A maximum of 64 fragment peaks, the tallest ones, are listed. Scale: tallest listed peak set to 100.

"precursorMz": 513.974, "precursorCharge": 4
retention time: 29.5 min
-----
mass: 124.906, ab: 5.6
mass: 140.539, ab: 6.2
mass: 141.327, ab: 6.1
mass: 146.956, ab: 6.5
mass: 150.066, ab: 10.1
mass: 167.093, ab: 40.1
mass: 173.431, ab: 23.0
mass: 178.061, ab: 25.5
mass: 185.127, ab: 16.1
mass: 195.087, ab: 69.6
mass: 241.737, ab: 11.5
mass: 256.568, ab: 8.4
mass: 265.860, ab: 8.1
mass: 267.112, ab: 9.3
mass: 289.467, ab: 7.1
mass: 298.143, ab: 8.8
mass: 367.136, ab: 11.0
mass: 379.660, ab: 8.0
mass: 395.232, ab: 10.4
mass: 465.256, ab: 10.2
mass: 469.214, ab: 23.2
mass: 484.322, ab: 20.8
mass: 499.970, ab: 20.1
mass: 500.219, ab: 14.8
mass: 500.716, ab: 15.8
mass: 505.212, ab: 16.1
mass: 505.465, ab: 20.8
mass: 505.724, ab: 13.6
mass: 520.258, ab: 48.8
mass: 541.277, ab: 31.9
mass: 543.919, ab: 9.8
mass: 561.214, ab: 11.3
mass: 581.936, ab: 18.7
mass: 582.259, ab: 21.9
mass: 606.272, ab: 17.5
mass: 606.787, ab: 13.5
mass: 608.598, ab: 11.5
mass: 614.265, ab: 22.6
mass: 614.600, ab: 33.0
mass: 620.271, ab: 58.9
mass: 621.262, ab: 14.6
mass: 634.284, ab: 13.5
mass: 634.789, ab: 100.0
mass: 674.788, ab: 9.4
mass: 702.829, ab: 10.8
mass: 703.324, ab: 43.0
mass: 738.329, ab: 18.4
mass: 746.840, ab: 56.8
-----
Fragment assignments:
185.127,y1
541.277,y4
520.258,y8²⁺
606.272,y10²⁺
634.789,y11²⁺
703.324,y12²⁺
469.214,y12³⁺
746.840,y13²⁺
543.919,y14³⁺
581.936,y16³⁺
620.271,y17³⁺
195.087,b2
367.136,b4
561.214,b6
738.329,y13-NH3²⁺
167.093,a2
Proposed peptides: {"GHDGGHSHGGDMSNR[Label:13C(6)15N(4)]PVC[Carbamidomethyl]R[Label:13C(6)15N(4)]": 0.99}
Modified residues: a heavy SILAC label on R15, carbamidomethylation on C18 and a heavy SILAC label on R19
Formula: C66[13C]12H121N25[15N]8O28S2
Monoisotopic mass: 2051.8666 Da
Share of listed intensity explained: 57%
Cleavages seen: 11 of 18
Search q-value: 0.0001
Residues the ladder does not order: G1-H2, G10-D11, M12-R15, P16-C18

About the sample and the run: The specimen is from Homo sapiens. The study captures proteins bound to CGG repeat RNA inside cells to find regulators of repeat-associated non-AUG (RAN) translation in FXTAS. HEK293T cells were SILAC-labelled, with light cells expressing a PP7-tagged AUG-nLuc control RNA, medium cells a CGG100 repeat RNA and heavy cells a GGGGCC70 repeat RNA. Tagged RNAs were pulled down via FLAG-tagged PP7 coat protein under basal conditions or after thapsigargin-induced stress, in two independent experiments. Sample conditions: strain: HEK293T; material: cells; extract: FLAG pull-down of PP7-tagged RNA. Proteolytic enzyme: trypsin. Recorded with HCD fragmentation (instrument: Orbitrap Fusion).